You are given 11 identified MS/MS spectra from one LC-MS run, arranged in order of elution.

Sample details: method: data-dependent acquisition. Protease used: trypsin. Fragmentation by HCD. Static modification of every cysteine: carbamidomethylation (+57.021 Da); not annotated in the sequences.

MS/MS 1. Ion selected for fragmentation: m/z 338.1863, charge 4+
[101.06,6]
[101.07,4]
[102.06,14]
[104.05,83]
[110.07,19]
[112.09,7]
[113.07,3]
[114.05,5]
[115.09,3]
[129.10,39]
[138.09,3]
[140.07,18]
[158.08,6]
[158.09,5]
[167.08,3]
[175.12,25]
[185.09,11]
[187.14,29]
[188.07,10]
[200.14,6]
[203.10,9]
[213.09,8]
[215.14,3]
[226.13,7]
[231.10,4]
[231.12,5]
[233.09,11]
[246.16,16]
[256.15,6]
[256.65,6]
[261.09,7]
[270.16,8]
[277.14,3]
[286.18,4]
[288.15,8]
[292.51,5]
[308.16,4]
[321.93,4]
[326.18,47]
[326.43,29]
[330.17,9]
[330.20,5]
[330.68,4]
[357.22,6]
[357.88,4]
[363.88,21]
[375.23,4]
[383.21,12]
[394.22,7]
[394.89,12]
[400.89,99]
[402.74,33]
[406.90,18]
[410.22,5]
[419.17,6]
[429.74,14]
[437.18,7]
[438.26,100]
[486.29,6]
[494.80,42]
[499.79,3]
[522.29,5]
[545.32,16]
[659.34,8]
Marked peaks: 102.06 (imm E), 104.05 (imm M), 110.07 (imm H), 112.09 (imm R-NH3), 158.09 (y1-NH3+), 175.12 (y1+), 187.14 (int TI-CO), 200.14 (int AK), 203.10 (int ET-CO), 213.09 (int ET-H2O), 215.14 (int TI), 226.13 (y5+++), 231.10 (int ET), 233.09 (a2+), 246.16 (y2+), 261.09 (b2+), 270.16 (y4++), 292.51 (y7+++), 330.20 (y8+++), 363.88 (y9+++), 383.21 (y3+), 394.22 (y6-NH3++), 402.74 (y6++), 406.90 (y10+++), 429.74 (y7-NH3++), 438.26 (y7++), 486.29 (y8-NH3++), 494.80 (y8++), 522.29 (y4-NH3+), 545.32 (y9++), 659.34 (y5-NH3+)
Potential peptides:
* METIAKHRHAR (99%)
Chemical formula: C56H96N22O15S
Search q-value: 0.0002
Order not fixed by the main ion series: none

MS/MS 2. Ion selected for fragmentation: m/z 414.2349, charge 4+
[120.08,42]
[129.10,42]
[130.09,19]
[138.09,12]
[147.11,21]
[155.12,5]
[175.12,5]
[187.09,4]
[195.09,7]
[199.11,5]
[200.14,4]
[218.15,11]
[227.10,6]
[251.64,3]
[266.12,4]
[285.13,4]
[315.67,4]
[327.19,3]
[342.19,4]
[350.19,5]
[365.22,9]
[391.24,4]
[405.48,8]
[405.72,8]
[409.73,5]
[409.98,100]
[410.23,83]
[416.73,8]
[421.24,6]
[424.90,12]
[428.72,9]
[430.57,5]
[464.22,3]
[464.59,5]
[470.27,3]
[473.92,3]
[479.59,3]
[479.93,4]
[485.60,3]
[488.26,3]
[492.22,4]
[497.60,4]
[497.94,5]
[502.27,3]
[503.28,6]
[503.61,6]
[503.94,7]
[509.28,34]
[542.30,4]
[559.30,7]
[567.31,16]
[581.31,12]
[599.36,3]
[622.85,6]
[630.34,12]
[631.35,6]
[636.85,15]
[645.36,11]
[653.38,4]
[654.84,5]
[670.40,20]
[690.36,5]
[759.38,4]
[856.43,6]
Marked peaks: 120.08 (imm F), 129.10 (y1-H2O+), 130.09 (y1-NH3+), 147.11 (y1+), 195.09 (int GH), 199.11 (int PE-CO), 200.14 (b2+), 218.15 (y2+), 227.10 (int PE), 251.64 (y4++), 266.12 (int AGH), 285.13 (int HF), 315.67 (y6++), 327.19 (b6-NH3++), 342.19 (int ANR), 365.22 (y3+), 391.24 (b7-NH3++), 409.73 (p-H2O++++), 409.98 (p-NH3++++), 410.23 (p-NH3++++ isotope), 428.72 (y8++), 430.57 (b12+++), 479.59 (b13+++), 479.93 (b13+++ isotope), 485.60 (y13+++), 492.22 (int PEAGH), 502.27 (y4+), 503.28 (b14+++), 509.28 (y14+++), 559.30 (y5+), 630.34 (y6+), 636.85 (b12-NH3++), 645.36 (b12++), 653.38 (b6-NH3+), 670.40 (b6+), 759.38 (y7+), 856.43 (y8+)
Potential peptides:
* KANRVTKPEAGHFAK (99%)
Chemical formula: C73H120N24O20
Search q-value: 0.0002
Order not fixed by the main ion series: N3-T6

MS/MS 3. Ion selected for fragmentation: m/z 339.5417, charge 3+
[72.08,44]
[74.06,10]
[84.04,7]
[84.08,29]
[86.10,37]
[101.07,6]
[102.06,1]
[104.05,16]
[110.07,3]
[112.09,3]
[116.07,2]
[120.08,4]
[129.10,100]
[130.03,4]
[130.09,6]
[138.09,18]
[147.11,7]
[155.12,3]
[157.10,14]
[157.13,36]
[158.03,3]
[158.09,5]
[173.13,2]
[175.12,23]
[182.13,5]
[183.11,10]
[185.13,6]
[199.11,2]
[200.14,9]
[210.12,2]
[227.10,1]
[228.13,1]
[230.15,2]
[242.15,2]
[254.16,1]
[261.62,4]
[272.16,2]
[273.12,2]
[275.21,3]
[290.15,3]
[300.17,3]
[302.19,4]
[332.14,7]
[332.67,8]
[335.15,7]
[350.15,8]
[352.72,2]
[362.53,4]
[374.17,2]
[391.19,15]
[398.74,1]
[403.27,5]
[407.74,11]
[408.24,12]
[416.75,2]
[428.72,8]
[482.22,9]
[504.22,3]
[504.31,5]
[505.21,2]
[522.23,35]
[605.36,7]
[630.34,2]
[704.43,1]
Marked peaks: 72.08 (imm V), 74.06 (y1++), 84.04 (imm Q-NH3), 84.08 (imm K-NH3), 86.10 (imm L/I), 101.07 (imm Q), 129.10 (y1-H2O+), 130.09 (y1-NH3+), 147.11 (y1+), 157.13 (a2+), 185.13 (b2+), 275.21 (y2+), 352.72 (y7++), 403.27 (y4+), 407.74 (y8-H2O++), 408.24 (y8-NH3++), 416.75 (y8++), 504.31 (y5+), 605.36 (y6+), 704.43 (y7+)
Potential peptides:
* AIQVTTGAKK (99%)
Chemical formula: C44H81N13O14
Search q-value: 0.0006
Order not fixed by the main ion series: A1-I2, G7-A8

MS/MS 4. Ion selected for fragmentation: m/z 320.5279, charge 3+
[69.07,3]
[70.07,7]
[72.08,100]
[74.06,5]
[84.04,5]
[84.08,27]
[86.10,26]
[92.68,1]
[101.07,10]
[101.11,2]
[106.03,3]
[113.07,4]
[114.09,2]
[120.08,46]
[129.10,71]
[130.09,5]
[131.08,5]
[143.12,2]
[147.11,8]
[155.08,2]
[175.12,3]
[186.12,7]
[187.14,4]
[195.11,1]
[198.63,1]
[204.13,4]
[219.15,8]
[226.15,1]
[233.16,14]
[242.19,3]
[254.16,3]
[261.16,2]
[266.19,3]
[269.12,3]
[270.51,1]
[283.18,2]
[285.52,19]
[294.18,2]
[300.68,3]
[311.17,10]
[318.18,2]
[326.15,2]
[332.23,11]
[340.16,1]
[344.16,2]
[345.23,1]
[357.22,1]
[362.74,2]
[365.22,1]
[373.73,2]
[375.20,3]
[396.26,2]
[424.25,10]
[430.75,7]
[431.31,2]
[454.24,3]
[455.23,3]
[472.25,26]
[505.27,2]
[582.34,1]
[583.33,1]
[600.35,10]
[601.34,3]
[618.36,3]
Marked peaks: 70.07 (imm P), 72.08 (imm V), 74.06 (y1++), 84.08 (imm K-NH3), 86.10 (imm L/I), 101.11 (imm K), 120.08 (imm F), 129.10 (y1-H2O+), 130.09 (y1-NH3+), 147.11 (y1+), 155.08 (int PG), 186.12 (y2-H2O+), 204.13 (y2+), 219.15 (a2+), 226.15 (int KP), 233.16 (int FI-CO), 242.19 (int IK), 261.16 (int FI), 269.12 (int PGN), 283.18 (int KPG), 300.68 (y6++), 318.18 (y3+), 326.15 (int PGNG), 332.23 (a3+), 357.22 (y7++), 375.20 (y4+), 396.26 (int IKPG), 430.75 (y8++), 455.23 (y5-NH3+), 472.25 (y5+), 600.35 (y6+)
Potential peptides:
* VFIKPGNGK (99%)
Chemical formula: C45H74N12O11
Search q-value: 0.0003
Order not fixed by the main ion series: none

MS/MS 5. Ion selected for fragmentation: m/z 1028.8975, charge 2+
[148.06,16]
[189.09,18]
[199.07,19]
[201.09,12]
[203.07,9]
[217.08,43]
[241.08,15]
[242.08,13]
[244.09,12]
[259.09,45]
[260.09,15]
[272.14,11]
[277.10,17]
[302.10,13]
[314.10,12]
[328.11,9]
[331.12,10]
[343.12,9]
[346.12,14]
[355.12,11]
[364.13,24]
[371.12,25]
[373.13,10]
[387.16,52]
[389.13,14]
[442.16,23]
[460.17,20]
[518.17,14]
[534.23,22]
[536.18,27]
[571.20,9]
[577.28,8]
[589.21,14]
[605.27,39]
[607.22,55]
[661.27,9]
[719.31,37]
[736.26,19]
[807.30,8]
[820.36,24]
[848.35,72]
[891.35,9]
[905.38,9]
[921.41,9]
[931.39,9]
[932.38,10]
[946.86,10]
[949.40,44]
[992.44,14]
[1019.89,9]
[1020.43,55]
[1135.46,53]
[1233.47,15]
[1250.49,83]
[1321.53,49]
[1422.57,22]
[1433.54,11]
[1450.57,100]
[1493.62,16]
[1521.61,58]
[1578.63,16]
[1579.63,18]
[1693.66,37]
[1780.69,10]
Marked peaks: 148.06 (y1+), 189.09 (int SE-CO), 199.07 (int SE-H2O), 201.09 (int AE), 203.07 (int DS), 217.08 (int SE), 242.08 (int GDS-H2O), 244.09 (int NE), 259.09 (y2-H2O+), 260.09 (int GDS), 272.14 (b2+), 277.10 (y2+), 302.10 (int ADD), 331.12 (int AGDS), 346.12 (y3-H2O+), 364.13 (y3+), 373.13 (int ADDA), 387.16 (b3+), 389.13 (int GDSE), 518.17 (y5-H2O+), 534.23 (b4+), 536.18 (y5+), 577.28 (a5+), 589.21 (y6-H2O+), 605.27 (b5+), 607.22 (y6+), 661.27 (b12++), 719.31 (b6+), 736.26 (y7+), 807.30 (y8+), 820.36 (a7+), 848.35 (b7+), 921.41 (a8+), 931.39 (b8-H2O+), 932.38 (b8-NH3+), 946.86 (b18-NH3++), 949.40 (b8+), 992.44 (a9+), 1019.89 (p-H2O++), 1020.43 (b9+), 1135.46 (b10+), 1233.47 (b11-NH3+), 1250.49 (b11+), 1321.53 (b12+), 1422.57 (a13+), 1433.54 (b13-NH3+), 1450.57 (b13+), 1493.62 (a14+), 1521.61 (b14+), 1578.63 (b15+), 1579.63 (b15+ isotope), 1693.66 (b16+), 1780.69 (b17+)
Potential peptides:
* RDDFANETADDAEAGDSEE (99%)
Chemical formula: C80H117N23O41
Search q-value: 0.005
Order not fixed by the main ion series: R1-D2

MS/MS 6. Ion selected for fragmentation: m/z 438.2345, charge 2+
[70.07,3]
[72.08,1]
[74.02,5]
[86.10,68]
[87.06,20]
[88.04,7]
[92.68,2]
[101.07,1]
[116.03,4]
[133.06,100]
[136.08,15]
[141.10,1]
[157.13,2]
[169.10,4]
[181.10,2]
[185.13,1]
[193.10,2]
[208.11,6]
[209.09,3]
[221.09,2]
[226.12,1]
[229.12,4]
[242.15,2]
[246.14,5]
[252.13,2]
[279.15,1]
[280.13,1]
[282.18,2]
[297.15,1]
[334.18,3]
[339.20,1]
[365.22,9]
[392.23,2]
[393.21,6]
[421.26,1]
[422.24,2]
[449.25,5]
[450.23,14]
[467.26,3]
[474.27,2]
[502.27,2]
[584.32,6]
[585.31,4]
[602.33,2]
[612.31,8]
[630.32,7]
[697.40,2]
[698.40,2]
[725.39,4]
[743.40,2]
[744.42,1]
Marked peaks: 70.07 (imm P), 86.10 (imm L/I), 87.06 (imm N), 101.07 (a1+), 116.03 (y1-NH3+), 133.06 (y1+), 136.08 (imm Y), 141.10 (int PA-CO), 157.13 (int AL-CO), 169.10 (int PA), 185.13 (int AL), 193.10 (int GY-CO), 208.11 (b2-H2O+), 209.09 (b2-NH3+), 221.09 (int GY), 226.12 (b2+), 229.12 (y2-NH3+), 242.15 (int ALG), 246.14 (y2+), 279.15 (b3-H2O+), 280.13 (b3-NH3+), 282.18 (int PAL), 297.15 (b3+), 334.18 (int LGY), 339.20 (int PALG), 392.23 (b4-H2O+), 393.21 (b4-NH3+), 449.25 (b5-H2O+), 450.23 (b5-NH3+), 467.26 (b5+), 502.27 (int PALGY), 602.33 (a6+), 612.31 (b6-H2O+), 630.32 (b6+), 725.39 (b7-H2O+), 743.40 (b7+)
Potential peptides:
* QPALGYLN (99%)
Chemical formula: C40H62N10O12
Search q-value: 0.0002
Order not fixed by the main ion series: Q1-P2, L4-G5

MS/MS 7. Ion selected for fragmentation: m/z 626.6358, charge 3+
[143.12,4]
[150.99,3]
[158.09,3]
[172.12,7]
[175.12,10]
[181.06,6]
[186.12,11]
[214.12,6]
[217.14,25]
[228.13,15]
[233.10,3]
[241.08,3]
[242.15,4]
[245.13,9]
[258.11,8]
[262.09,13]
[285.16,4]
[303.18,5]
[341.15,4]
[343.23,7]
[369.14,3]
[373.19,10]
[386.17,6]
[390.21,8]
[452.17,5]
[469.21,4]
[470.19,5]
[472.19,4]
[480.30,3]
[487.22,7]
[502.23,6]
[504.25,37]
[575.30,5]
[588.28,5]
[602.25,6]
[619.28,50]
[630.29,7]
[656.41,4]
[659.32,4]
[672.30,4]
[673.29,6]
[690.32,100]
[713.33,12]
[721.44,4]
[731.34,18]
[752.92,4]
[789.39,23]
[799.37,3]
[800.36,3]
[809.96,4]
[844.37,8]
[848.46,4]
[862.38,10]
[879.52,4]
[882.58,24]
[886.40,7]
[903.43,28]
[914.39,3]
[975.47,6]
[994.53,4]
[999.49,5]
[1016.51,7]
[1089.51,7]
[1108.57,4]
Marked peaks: 158.09 (y1-NH3+), 175.12 (y1+), 186.12 (int NV-CO), 214.12 (int NV), 217.14 (a2+), 228.13 (int LN), 233.10 (int TM), 242.15 (int IQ), 245.13 (b2+), 258.11 (int QE), 285.16 (int NVA), 303.18 (y3+), 373.19 (b3+), 386.17 (int QEQ), 390.21 (y4+), 487.22 (y5-NH3+), 502.23 (b4+), 504.25 (y5+), 619.28 (y6+), 630.29 (b5+), 672.30 (y7-H2O+), 673.29 (y7-NH3+), 690.32 (y7+), 713.33 (b6-H2O+), 731.34 (b6+), 789.39 (y8+), 844.37 (b7-H2O+), 862.38 (b7+), 886.40 (y9-NH3+), 903.43 (y9+), 975.47 (b8+), 999.49 (y10-NH3+), 1016.51 (y10+), 1089.51 (b9+)
Potential peptides:
* MIQEQTMLNVADNSGAR (99%)
Chemical formula: C75H128N24O28S2
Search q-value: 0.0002
Order not fixed by the main ion series: M1-I2, G15-A16

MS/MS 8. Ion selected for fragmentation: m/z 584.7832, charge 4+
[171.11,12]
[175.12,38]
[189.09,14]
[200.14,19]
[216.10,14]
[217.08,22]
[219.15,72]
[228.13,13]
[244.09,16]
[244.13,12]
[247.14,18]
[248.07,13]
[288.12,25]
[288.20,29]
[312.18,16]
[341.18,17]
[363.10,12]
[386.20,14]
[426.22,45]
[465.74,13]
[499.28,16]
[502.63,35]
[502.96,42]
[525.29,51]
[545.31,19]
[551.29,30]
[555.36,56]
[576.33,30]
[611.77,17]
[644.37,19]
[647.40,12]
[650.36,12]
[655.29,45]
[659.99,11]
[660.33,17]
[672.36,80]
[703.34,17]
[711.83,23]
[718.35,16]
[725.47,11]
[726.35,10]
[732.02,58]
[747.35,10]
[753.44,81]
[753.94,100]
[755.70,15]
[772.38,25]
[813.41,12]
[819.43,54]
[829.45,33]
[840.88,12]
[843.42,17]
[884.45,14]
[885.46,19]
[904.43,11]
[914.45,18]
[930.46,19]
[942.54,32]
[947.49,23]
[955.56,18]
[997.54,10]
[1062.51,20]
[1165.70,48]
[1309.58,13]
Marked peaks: 175.12 (y1+), 288.12 (int ASE), 312.18 (y2+), 363.10 (int SCD), 386.20 (int KDAA), 426.22 (y3+), 465.74 (y7-NH3++), 525.29 (y4+), 611.77 (y9++), 655.29 (y10++), 659.99 (y17+++), 660.33 (y17+++ isotope), 672.36 (y5+), 711.83 (y11++), 732.02 (y19+++), 747.35 (y12++), 755.70 (y20+++), 772.38 (b8+), 819.43 (y6+), 843.42 (b9+), 904.43 (y15++), 914.45 (b10+), 930.46 (y7-NH3+), 947.49 (y7+), 1062.51 (y8+), 1309.58 (y10+)
Potential peptides:
* AASEAVKDAALSCDQFFVNHR (99%)
Chemical formula: C100H154N30O33S
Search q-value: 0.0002
Order not fixed by the main ion series: S3-E4, A5-V6, K7-D8
Another precursor seems to contribute: QVIGQVAADLR, 2+, precursor 585.34. Ions: 228.13 (b2+), 288.20 (y2+), 545.31 (y5+), 644.37 (y6+), 829.45 (y8+), 942.54 (y9+)

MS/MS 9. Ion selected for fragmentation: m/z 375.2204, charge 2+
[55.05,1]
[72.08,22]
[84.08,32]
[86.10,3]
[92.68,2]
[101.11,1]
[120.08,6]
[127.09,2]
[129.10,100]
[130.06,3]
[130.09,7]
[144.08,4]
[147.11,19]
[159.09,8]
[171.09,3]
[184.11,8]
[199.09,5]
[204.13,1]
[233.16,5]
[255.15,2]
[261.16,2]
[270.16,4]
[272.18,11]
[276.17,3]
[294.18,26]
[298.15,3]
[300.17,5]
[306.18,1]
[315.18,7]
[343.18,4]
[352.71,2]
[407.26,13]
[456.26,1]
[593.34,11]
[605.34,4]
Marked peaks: 84.08 (imm K-NH3), 101.11 (a1+), 120.08 (imm F), 129.10 (y1-H2O+), 130.09 (y1-NH3+), 147.11 (y1+), 204.13 (y2+), 315.18 (b3-H2O+)
Potential peptides:
* KGFAAAGK (90%)
Chemical formula: C34H56N10O9
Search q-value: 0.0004
Order not fixed by the main ion series: K1-A6

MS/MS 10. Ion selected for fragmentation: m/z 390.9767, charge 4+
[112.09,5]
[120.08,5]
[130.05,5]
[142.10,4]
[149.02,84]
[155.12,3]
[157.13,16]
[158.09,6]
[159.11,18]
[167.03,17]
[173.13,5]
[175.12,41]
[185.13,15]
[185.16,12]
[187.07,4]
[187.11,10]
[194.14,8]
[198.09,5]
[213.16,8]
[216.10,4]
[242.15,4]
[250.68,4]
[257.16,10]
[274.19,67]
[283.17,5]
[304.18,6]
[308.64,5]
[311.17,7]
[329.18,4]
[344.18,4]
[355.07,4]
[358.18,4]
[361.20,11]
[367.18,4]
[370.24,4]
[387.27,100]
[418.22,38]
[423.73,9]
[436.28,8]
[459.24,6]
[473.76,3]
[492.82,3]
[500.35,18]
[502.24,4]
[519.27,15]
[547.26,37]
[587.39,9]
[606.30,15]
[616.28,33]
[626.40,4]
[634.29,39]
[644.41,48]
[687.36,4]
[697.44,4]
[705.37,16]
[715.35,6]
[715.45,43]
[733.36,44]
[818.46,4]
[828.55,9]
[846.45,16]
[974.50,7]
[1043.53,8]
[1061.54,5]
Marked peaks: 112.09 (imm R-NH3), 120.08 (imm F), 157.13 (int LA-CO), 158.09 (y1-NH3+), 159.11 (int SV-CO), 175.12 (y1+), 185.13 (int LA), 185.16 (int VL-CO), 187.07 (int GE), 187.11 (int SV), 194.14 (y3++), 198.09 (int AGS-H2O), 213.16 (int VL), 216.10 (int AGS), 242.15 (int LAG), 250.68 (y4++), 257.16 (y2-NH3+), 274.19 (y2+), 304.18 (b2+), 308.64 (b6-H2O++), 329.18 (int LAGS), 358.18 (b7-H2O++), 361.20 (b3+), 367.18 (b7++), 370.24 (y3-NH3+), 387.27 (y3+), 418.22 (b4+), 423.73 (b8++), 459.24 (b9++), 500.35 (y4+), 519.27 (a5+), 547.26 (b5+), 587.39 (y5+), 606.30 (a6+), 616.28 (b6-H2O+), 626.40 (y6-H2O+), 634.29 (b6+), 644.41 (y6+), 697.44 (y7-H2O+), 705.37 (a7+), 715.35 (b7-H2O+), 715.45 (y7+), 733.36 (b7+), 846.45 (b8+), 974.50 (b10+), 1043.53 (b11-H2O+), 1061.54 (b11+)
Potential peptides:
* RFGGESVLAGSIIVR (99%)
Chemical formula: C69H117N21O20
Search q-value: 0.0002
Order not fixed by the main ion series: R1-F2

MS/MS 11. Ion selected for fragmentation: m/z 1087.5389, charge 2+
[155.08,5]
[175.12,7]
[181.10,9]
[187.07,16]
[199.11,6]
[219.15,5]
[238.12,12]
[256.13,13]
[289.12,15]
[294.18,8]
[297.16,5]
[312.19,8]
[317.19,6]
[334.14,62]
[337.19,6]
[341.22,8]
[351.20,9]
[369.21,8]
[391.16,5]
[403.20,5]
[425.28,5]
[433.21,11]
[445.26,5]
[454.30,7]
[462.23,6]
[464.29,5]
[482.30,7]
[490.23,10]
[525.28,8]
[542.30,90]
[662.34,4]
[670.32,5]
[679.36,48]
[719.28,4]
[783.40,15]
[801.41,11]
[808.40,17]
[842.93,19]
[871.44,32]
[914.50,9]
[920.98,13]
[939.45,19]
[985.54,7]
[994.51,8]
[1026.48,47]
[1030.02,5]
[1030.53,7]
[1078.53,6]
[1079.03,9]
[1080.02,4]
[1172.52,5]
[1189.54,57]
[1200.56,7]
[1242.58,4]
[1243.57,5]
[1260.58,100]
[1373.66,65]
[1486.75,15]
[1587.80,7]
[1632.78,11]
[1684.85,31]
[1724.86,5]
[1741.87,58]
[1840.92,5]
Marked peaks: 155.08 (int GP), 175.12 (y1+), 181.10 (int PT-H2O), 187.07 (b2+), 199.11 (int PT), 238.12 (int GPT-H2O), 256.13 (int GPT), 294.18 (int PTL-H2O), 297.16 (int PGAA), 312.19 (int PTL), 317.19 (y3+), 334.14 (b3+), 369.21 (int GPTL), 425.28 (int PTLI), 433.21 (b4+), 462.23 (a5+), 490.23 (b5+), 525.28 (y6-NH3+), 542.30 (y6+), 662.34 (y7-NH3+), 670.32 (b7-H2O+), 679.36 (y7+), 783.40 (b8-H2O+), 801.41 (b8+), 808.40 (y8+), 842.93 (y16++), 871.44 (y17++), 914.50 (b9+), 920.98 (y18++), 939.45 (y9+), 985.54 (b10+), 994.51 (y19++), 1026.48 (y10+), 1030.02 (y20++), 1030.53 (y20++ isotope), 1078.53 (p-H2O++), 1079.03 (p-NH3++), 1172.52 (y11-NH3+), 1189.54 (y11+), 1242.58 (y12-H2O+), 1260.58 (y12+), 1373.66 (y13+), 1486.75 (y14+), 1587.80 (y15+), 1632.78 (b15+), 1684.85 (y16+), 1724.86 (y17-NH3+), 1741.87 (y17+), 1840.92 (y18+)
Potential peptides:
* DAFVGPTLIAYSMEHPGAAAR (99%)
Chemical formula: C97H148N26O29S
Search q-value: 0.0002
Order not fixed by the main ion series: P16-A18